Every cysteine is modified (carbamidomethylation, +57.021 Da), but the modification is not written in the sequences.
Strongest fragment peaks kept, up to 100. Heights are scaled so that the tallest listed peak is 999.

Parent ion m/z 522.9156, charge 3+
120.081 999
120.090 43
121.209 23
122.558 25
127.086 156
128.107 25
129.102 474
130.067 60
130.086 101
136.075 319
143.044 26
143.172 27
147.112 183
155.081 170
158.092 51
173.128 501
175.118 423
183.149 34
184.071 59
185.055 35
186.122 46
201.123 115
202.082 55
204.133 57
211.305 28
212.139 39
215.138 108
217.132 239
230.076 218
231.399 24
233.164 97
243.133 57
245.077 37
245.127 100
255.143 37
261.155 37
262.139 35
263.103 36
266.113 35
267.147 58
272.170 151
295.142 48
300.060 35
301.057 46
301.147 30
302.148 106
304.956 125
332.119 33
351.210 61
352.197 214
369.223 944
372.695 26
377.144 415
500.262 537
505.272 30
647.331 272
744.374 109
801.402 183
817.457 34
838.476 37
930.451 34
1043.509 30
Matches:
- NDFFLEGPFMPPR (99%)
Chemical formula: C74H103N17O19S
Calculated mass: 1565.7337 Da
Mass error: -5.6 ppm
From protein: Eukaryotic translation initiation factor 4 gamma 2 (Eif4g2, G3XA17)
Position in protein: 347-359
Species: Mus musculus
Order taken from the database: N1-D2, F4-L5
Peak assignments: 175.118 [y1 +R], 272.170 [y2 +P], 369.223 [y3 +P], 500.262 [y4 +M], 647.331 [y5 +F], 372.695 [y6²⁺ +P], 801.402 [y7 +G], 930.451 [y8 +E], 230.076 [b2 +ND], 377.144 [b3 +F], 158.092 [y1-NH3], 255.143 [y2-NH3], 351.210 [y3-H2O], 352.197 [y3-NH3], 202.082 [a2], 127.086 [int GP-CO], 155.081 [int GP], 215.138 [int LE-CO], 217.132 [int PF-CO], 243.133 [int LE], 245.127 [int PF], 263.103 [int DF], 267.147 [int FF-CO], 295.142 [int FF], 302.148 [int GPF], 120.081 [Imm-F]

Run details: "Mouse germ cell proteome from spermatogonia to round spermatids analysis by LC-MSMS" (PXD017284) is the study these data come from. Material from Mus musculus was analysed. Experimental condition: material: male germ cells; fraction: fraction 3. The peptides come from proteins digested with trypsin. Run on Q Exactive HF, fragmented with HCD.